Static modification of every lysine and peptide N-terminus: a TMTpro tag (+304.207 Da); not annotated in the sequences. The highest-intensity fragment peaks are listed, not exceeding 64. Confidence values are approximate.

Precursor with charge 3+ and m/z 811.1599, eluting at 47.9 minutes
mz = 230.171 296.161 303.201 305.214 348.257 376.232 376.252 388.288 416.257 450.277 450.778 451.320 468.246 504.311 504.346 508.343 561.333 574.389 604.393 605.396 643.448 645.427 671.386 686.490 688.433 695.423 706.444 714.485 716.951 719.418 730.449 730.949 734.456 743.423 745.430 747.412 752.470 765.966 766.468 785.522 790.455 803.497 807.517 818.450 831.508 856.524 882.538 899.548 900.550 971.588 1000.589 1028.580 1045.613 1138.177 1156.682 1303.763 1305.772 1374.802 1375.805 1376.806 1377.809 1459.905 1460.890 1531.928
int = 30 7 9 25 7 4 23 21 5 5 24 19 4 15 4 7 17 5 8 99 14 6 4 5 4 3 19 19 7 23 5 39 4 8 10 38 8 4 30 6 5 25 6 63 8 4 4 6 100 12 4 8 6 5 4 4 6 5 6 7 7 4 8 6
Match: AQGWAPLKAPPTPGK
Est. probability: 99%
Elemental formula: C95[13C]21H186N22[15N]6O27
Precursor error: +0.4 ppm
Explained intensity: 76%
Backbone bonds with an ion: 13 of 14
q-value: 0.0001
From protein: Copine-1 (Cpne1, Q8C166)
Location: 514-528
Order not shown by the fragments: P6-L7
Identified fragments: {"451.320": "y1", "508.343": "y2", "605.396": "y3", "303.201": "y3²⁺", "706.444": "y4", "803.497": "y5", "900.550": "y6", "450.778": "y6²⁺", "971.588": "y7", "807.517": "y10²⁺", "376.252": "b1", "504.311": "b2", "561.333": "b3", "747.412": "b4", "818.450": "b5", "1028.580": "b7", "1460.890": "b8", "730.949": "b8²⁺", "1531.928": "b9", "766.468": "b9²⁺", "688.433": "y4-H2O", "882.538": "y6-H2O", "348.257": "a1", "719.418": "a4", "790.455": "a5", "1000.589": "a7", "296.161": "int PPT", "504.346": "int KA", "643.448": "int PLK", "714.485": "int APLK", "305.214": "cleaved tag"}

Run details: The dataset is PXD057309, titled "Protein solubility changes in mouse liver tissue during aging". Species: Mus musculus. The study examines how protein solubility changes in mouse liver with age, profiling soluble and insoluble (insolubilome) protein fractions. Liver tissue fractions from mice of different ages were TMT 18-plex labelled, pooled and fractionated, so each run holds all conditions. The sample: run type: fraction series; material: liver; fraction: 15. Enzymatic digestion was performed using trypsin. Recorded with HCD fragmentation (instrument: Orbitrap Exploris 480).